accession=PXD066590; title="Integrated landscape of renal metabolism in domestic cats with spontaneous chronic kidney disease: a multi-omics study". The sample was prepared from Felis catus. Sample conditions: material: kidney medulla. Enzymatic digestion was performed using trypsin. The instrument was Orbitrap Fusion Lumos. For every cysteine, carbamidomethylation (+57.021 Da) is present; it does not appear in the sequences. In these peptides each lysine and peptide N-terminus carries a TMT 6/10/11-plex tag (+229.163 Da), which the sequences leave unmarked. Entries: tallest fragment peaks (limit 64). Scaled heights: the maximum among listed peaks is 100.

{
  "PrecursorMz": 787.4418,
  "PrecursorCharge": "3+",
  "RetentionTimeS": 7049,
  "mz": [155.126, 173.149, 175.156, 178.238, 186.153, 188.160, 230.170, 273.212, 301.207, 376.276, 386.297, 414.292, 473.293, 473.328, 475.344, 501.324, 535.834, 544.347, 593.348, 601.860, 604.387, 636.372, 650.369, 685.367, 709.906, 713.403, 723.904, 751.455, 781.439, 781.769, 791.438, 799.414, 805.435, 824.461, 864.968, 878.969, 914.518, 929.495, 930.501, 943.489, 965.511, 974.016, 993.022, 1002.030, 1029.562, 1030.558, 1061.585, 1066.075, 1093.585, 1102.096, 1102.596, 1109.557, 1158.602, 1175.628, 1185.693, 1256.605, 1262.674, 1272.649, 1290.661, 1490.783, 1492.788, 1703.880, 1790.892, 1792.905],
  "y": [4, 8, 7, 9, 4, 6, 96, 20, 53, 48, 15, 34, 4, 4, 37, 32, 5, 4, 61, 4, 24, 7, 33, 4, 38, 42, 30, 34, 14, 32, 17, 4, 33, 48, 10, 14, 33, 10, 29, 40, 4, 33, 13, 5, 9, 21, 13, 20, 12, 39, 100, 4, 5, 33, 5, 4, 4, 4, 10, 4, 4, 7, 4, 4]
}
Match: AISPDKDNFYFEVK - 99%
Molecular formula: C102[13C]12H173N20[15N]3O30
Monoisotopic mass: 2359.3032 Da
Protein match: proton-translocating NAD(P)(+) transhydrogenase (NNT, A0ABI7ZK95)
Location: 400-413
Taxon: Felis catus
Neutral mass: 2359.304 Da
Residues whose order the peaks leave open: P4-D5
Peak labels:
230.17 → tag ion
593.35 → b7++
301.21 → b1
376.28 → y1
824.46 → y9++
713.40 → b5
943.49 → b12++
475.34 → y2
414.29 → b2
751.46 → y4
1175.63 → y7
650.37 → b8++
805.44 → b10++
974.02 → y12++
914.52 → y5
501.32 → b3
781.77 → p-NH3+++
723.90 → b9++
930.50 → y11++
604.39 → y3
1030.56 → y13++
273.21 → a1
386.30 → a2
878.97 → b11++
781.44 → p-H2O+++
1061.59 → y6
993.02 → b13++
1290.66 → y8
1158.60 → y7-NH3
535.83 → b6++
1185.69 → b7
473.29 → int DK
965.51 → y12-NH3++
473.33 → a3
799.41 → int PDKDN
1272.65 → y8-H2O
685.37 → int PDKD